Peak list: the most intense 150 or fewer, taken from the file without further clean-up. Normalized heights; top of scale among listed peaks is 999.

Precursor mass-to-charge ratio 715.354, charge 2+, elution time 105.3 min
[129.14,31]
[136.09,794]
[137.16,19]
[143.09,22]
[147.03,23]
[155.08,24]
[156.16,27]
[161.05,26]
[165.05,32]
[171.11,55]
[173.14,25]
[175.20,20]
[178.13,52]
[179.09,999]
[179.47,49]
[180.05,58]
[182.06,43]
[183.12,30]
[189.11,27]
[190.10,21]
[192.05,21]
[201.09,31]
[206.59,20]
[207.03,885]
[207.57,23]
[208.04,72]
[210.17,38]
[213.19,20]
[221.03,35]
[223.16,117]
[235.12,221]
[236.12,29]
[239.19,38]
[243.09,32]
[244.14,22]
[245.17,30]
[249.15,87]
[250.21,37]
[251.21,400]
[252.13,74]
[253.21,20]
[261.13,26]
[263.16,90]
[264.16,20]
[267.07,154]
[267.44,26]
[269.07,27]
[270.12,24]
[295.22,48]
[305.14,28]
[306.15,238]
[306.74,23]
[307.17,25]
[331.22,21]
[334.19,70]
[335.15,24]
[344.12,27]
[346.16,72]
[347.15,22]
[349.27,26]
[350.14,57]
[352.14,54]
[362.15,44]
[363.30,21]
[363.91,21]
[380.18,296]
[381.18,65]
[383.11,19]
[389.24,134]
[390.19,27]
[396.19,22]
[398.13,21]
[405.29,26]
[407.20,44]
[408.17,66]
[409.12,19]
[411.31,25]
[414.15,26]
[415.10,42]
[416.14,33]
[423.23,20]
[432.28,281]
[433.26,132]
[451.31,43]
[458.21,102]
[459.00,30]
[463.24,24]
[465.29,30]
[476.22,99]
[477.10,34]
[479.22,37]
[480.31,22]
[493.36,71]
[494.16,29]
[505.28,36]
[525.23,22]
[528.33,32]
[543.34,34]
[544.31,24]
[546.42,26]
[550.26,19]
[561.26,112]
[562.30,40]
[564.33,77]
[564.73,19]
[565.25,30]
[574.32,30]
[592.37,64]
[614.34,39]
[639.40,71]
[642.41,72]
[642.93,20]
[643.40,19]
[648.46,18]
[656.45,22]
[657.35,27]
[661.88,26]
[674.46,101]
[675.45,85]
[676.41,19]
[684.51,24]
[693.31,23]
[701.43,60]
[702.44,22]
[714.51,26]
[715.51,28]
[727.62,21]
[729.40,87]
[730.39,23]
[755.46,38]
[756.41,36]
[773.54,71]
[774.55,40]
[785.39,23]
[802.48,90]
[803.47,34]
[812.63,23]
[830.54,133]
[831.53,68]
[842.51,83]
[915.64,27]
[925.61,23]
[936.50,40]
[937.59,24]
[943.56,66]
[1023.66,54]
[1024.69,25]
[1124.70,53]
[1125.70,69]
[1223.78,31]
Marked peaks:
182.06  y1 +Y
295.22  y2 +L
432.28  y3 +H
561.26  y4 +E
674.46  y5 +L
936.50  y7 +YV
207.03  b1 +[+43.0058]-Y
306.15  b2 +V
407.20  b3 +T
657.35  b5 +SY
755.46  y6-H2O
389.24  b3-H2O
476.22  b4-H2O
179.09  a1
136.09  Imm-Y
390.19  b3-H2O isotope
477.10  b4-H2O isotope
562.30  y4 isotope
937.59  y7 isotope
Putative IDs:
1. [+43.0058]-YVTSYVLEHLY, probable, 90%
Mods: carbamylation on the N-terminus
Chemical formula: C68H96N14O20
Share of listed intensity explained: 40%
Bond coverage: 10 of 10
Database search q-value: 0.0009
Precursor neutral mass: 1428.693 Da

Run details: Digestion of the proteins employed trypsin. The experiment used HCD for fragmentation. MS2 resolution: low (0.5 m/z tolerance).